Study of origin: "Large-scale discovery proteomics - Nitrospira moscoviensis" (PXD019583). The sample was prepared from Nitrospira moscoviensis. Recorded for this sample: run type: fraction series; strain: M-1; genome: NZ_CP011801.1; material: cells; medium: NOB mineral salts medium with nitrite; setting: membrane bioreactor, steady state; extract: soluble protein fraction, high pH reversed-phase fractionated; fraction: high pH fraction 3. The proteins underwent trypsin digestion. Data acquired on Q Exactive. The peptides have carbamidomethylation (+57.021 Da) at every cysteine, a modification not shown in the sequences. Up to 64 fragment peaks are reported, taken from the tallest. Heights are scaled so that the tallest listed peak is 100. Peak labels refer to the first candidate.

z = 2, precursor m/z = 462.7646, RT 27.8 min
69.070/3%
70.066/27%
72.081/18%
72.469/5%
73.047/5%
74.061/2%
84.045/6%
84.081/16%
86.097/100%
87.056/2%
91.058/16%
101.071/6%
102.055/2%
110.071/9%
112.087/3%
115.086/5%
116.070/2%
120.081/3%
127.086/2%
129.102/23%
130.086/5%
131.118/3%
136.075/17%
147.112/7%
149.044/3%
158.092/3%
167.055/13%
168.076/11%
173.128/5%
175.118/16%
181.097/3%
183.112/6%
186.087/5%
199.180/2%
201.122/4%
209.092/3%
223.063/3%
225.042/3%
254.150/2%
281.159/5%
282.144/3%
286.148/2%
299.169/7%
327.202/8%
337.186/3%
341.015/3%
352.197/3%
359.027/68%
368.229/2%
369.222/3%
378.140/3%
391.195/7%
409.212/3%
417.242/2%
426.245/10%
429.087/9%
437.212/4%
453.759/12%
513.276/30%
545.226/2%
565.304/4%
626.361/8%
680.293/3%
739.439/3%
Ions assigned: immonium P 70.066; immonium Q-NH3 84.045; immonium L/I 86.097; a1 101.071; immonium R-NH3 112.087; a2 158.092; b2-H2O 168.076; int(IS-CO) 173.128; y1 175.118; int(IS-H2O) 183.112; b2 186.087; int(IS) 201.122; b3-H2O 281.159; b3-NH3 282.144; b3 299.169; y3-NH3 352.197; y3 369.222; y4 426.245; parent-H2O++ 453.759; y5 513.276; y6 626.361; y7 739.439
Top hit: QGLISGPPR - confident
PTMs: none | Formula: C40H69N13O12 | Precursor error: -4.6 ppm | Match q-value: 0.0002 | Source protein: HTH merR-type domain-containing protein (NITMOv2_1241, A0A0K2G9X5) | Protein positions: 35-43 | Species: Nitrospira moscoviensis | Residues whose order the peaks leave open: Q1-G2